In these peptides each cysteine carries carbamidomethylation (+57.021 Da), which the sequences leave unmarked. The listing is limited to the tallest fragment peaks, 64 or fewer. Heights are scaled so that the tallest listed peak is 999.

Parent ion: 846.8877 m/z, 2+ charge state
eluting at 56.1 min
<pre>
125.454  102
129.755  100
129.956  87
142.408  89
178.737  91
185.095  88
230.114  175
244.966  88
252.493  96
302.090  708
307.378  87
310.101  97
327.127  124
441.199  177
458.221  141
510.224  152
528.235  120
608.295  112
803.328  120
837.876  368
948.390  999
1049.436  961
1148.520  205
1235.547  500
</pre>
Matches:
* QTDLSVTPADEEEMK (0.90)
Precursor error: +2.9 ppm
Intensity explained: 65%
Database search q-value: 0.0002
Measured neutral mass: 1691.761 Da
Fragment ions:
mz,ion
230.114,b2
327.127,b3-H2O
441.199,b4-NH3
458.221,b4
528.235,b5-NH3
837.876,precursor-H2O^2+
948.390,y8
1049.436,y9
1148.520,y10
1235.547,y11

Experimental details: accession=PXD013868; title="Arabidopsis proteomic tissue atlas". Taxon: Arabidopsis thaliana. The sample: strain: Columbia-0; genotype: wild type. Proteolytic enzyme: trypsin. The measurements used Q Exactive HF as the mass spectrometer and HCD for fragmentation.